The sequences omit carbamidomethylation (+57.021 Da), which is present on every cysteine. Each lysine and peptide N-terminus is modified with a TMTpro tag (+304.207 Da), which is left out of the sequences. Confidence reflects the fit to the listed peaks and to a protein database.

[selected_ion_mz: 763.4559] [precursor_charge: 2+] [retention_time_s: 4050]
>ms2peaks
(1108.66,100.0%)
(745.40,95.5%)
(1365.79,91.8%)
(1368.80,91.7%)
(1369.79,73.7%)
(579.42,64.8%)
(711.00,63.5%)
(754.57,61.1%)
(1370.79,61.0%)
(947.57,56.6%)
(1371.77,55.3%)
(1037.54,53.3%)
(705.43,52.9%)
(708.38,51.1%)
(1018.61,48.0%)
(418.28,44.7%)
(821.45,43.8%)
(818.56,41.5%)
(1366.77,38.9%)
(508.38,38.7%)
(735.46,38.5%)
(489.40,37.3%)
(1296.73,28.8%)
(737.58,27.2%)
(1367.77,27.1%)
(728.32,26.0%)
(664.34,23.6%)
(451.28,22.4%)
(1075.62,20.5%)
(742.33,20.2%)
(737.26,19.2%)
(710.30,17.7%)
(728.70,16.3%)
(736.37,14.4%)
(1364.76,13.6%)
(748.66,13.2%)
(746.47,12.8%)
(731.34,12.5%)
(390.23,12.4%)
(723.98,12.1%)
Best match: LASEIEAGK
Certainty: almost certain, 99%
Theoretical neutral mass: 1524.9009 Da
Taxon: Streptomyces formicae
Precursor neutral mass: 1524.897 Da
Peptide ends: one end was not made by the enzyme
Peaks accounted for: 390.23 a1, 418.28 b1, 451.28 y1, 489.40 b2, 508.38 y2, 579.42 y3, 705.43 b4, 708.38 y4, 754.57 prec-H2O++, 818.56 b5, 821.45 y5, 947.57 b6, 1018.61 b7, 1037.54 y7, 1075.62 b8, 1108.66 y8

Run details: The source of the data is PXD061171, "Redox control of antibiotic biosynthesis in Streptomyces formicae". Sampled organism(s): Streptomyces formicae. Conditions of this sample: material: whole-cell biomass; medium: SFM agar; time: 5 days growth. Cleaved with trypsin. Precursors were fragmented using CID; instrument: Orbitrap Eclipse. Expect fragment mass errors of up to 0.5 m/z.